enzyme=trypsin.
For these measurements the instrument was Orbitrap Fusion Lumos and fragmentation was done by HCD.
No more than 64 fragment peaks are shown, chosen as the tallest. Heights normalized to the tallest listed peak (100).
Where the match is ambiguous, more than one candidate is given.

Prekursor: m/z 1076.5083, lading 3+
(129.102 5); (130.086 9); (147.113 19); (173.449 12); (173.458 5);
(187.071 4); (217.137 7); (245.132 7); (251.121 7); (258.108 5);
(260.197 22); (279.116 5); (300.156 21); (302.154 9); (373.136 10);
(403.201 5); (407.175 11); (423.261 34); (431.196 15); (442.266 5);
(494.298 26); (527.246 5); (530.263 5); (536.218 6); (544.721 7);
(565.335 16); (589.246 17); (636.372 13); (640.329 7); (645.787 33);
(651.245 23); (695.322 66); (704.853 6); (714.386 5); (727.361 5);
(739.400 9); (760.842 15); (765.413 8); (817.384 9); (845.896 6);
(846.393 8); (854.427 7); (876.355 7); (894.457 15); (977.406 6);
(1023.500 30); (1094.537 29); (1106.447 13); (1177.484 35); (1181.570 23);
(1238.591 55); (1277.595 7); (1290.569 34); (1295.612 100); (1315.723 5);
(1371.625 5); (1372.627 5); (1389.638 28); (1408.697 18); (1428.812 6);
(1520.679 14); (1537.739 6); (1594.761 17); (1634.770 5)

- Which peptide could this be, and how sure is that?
  MFQEDPQTEAIVMIGEIGGSAEEEAAAYIK
Match probability: 99%

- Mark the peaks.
  129.102 (y1-H2O), 130.086 (y1-NH3), 147.113 (y1), 187.071 (internal-GE), 217.137 (internal-MI-CO), 245.132 (internal-MI), 251.121 (a2), 258.108 (internal-QE), 260.197 (y2), 279.116 (b2), 300.156 (internal-IGE), 302.154 (internal-MIG), 373.136 (internal-QED), 407.175 (b3), 423.261 (y3), 431.196 (internal-MIGE), 494.298 (y4), 527.246 (internal-PQTEA), 536.218 (b4), 565.335 (y5), 636.372 (y6), 640.329 (internal-PQTEAI), 651.245 (b5), 704.853 (y14^2+), 765.413 (y7), 854.427 (y17^2+), 876.355 (b7), 894.457 (y8), 977.406 (b8), 1023.500 (y9), 1094.537 (y10), 1106.447 (b9), 1177.484 (b10), 1181.570 (y11), 1238.591 (y12), 1277.595 (y13-H2O), 1290.569 (b11), 1295.612 (y13), 1371.625 (b12-H2O), 1372.627 (b12-H2O M+1), 1389.638 (b12), 1408.697 (y14), 1520.679 (b13), 1537.739 (y15), 1594.761 (y16)

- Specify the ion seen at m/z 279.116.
  m/z 279.116 = b2; the first 2 residues (MF), charge 1+.

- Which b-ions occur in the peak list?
  b2, b3, b4, b5, b7, b8, b9, b10, b11, b12 and b13.